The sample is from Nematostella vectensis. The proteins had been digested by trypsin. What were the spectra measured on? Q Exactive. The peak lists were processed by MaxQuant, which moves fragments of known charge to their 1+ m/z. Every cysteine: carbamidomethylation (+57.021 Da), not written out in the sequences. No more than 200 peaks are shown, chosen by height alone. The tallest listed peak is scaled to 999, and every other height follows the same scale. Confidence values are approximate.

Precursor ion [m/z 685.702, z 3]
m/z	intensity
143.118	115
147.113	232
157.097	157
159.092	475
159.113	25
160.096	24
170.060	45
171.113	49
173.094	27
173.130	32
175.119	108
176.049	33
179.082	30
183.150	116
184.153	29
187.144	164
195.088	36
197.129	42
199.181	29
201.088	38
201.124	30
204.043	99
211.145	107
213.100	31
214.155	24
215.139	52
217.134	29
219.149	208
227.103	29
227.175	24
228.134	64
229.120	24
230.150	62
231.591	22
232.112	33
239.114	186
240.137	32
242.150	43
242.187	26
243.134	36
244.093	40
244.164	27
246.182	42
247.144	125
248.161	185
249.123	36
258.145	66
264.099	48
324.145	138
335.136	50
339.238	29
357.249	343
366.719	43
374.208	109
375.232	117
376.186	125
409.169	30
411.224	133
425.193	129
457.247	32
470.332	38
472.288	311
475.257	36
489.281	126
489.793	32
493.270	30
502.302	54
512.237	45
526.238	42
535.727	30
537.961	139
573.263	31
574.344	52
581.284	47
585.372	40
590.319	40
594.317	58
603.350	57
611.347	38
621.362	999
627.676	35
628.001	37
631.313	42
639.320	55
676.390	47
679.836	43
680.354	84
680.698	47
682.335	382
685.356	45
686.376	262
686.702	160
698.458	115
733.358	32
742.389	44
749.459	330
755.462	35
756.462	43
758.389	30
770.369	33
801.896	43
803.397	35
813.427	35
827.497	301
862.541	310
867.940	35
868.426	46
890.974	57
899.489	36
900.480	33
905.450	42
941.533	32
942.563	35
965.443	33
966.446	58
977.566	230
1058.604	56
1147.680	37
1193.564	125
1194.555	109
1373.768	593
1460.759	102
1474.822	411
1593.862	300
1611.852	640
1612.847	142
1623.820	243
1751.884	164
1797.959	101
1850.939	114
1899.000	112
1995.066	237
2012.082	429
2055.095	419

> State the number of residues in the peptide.
Number of residues: 17.

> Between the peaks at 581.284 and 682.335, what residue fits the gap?
Gap 101.051: threonine (T), residue mass 101.048.

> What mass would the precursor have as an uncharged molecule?
By the relation M = (m/z − 1.00728) × 3, M is 2054.084 Da.

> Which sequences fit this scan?
(carb)-LTWHTPEGIDIKPLYTK
Certainty: 0.90

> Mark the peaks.
147.113 → y1+
248.161 → y2+
411.224 → y3+
621.362 → y5+
749.459 → y6+
375.232 → y6++
862.541 → y7+
977.566 → y8+
489.281 → y8++
1147.680 → y10+
574.344 → y10++
1373.768 → y12+
1474.822 → y13+
537.961 → y14+++
1797.959 → y15+
899.489 → y15++
1899.000 → y16+
157.097 → b1+
258.145 → b2+
581.284 → b4+
682.335 → b5+
965.443 → b8+
1193.564 → b10+
603.350 → y5-H2O+
366.719 → y6-NH3++
1593.862 → y14-H2O+
890.974 → y15-NH3++
240.137 → b2-H2O+
230.150 → a2+
2055.095 → precursor+
143.118 → GI-CO internal
171.113 → GI internal
183.150 → PL-CO internal
201.124 → ID-CO internal
211.145 → PL internal
227.103 → PE internal
229.120 → ID internal
239.114 → HT internal
242.187 → IK internal
324.145 → WH internal
339.238 → IKP internal
374.208 → PLY internal
425.193 → TWH internal
475.257 → PLYT internal
502.302 → KPLY internal
512.237 → PEGID internal
526.238 → TWHT internal
159.092 → immonium W
160.096 → immonium W isotope
184.153 → PL-CO internal isotope